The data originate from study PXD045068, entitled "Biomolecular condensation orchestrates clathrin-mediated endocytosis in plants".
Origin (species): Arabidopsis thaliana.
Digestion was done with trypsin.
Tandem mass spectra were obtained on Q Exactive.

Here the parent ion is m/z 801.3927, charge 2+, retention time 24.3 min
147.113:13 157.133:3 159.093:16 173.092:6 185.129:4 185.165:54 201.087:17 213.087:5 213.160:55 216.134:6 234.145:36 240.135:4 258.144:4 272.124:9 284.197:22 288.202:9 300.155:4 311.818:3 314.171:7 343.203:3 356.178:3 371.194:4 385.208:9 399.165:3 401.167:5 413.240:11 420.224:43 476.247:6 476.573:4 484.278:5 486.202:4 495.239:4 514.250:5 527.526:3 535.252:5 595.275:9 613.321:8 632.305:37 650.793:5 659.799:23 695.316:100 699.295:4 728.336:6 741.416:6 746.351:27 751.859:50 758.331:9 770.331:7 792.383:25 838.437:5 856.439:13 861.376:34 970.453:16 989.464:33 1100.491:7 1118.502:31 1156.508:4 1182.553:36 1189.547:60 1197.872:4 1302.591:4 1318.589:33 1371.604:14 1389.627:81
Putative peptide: VLAEAEKDNPDWSK (confidence 0.99)
Modified residues: none | Chemical formula: C70H108N18O25 | Intensity explained: 91% | Neutral mass: 1600.771 Da | Order taken from the database: none
Marked peaks: 147.113: y1; 157.133: internal LA-CO; 159.093: W immonium; 173.092: internal AE-CO; 185.129: internal LA; 185.165: a2; 201.087: internal AE; 213.087: internal PD; 213.160: b2; 216.134: y2-H2O; 234.145: y2; 240.135: internal EK-H2O; 258.144: internal EK; 272.124: internal AEA; 284.197: b3; 314.171: internal LAE; 385.208: internal LAEA; 399.165: internal PDW; 401.167: internal AEAE; 413.240: b4; 420.224: y3; 484.278: b5; 495.239: y8++; 535.252: y4; 595.275: y10++; 613.321: b6; 632.305: y5; 650.793: y11-H2O++; 659.799: y11++; 695.316: y12++; 728.336: b13++; 741.416: b7; 746.351: y6; 751.859: y13++; 792.383: parent-H2O++; 838.437: b8-H2O; 856.439: b8; 861.376: y7; 989.464: y8; 1100.491: y9-H2O; 1118.502: y9; 1182.553: b11; 1189.547: y10; 1318.589: y11; 1371.604: y12-H2O; 1389.627: y12